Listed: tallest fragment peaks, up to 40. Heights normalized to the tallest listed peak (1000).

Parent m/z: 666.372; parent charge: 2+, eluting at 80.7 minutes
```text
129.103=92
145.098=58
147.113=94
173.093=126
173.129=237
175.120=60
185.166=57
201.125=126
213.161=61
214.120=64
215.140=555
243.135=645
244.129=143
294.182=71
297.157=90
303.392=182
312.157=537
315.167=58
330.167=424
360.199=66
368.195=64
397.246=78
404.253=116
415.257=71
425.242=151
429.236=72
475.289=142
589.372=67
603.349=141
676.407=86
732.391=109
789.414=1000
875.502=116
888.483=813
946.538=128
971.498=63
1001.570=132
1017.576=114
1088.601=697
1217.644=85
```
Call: TAAAAAAQSPVVFK
Posterior probability: 0.99
Also possible: nothing close
PTMs: none
Formula: C60H98N16O18
Share of listed intensity explained: 19%
Cleavages seen: 9 of 13
Taxon: Drosophila melanogaster
Marked peaks:
* 244.129 = b3
* 475.289 = y4-NH3
* 946.538 = y9
* 173.093 = b2
* 875.502 = y8
* 1017.576 = y10
* 147.113 = y1
* 129.103 = y1-H2O
* 297.157 = b4-H2O
* 676.407 = y6
* 294.182 = y2
* 589.372 = y5
* 214.120 = int AAA
* 368.195 = b5-H2O
* 145.098 = a2
* 315.167 = b4
Probable co-eluting peptide: IESIVGEQAGSIK (2+, m/z 665.86): b2 243.135, b3 330.167, y4 404.253, y6 603.349, y7 732.391, y8 789.414, y9 888.483, y10 1001.570, y11 1088.601, y12 1217.644

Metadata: Taxon: Drosophila melanogaster. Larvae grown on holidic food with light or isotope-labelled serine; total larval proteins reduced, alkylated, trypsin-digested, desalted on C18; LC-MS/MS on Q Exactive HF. For digestion, trypsin was used. Precursors were fragmented using HCD.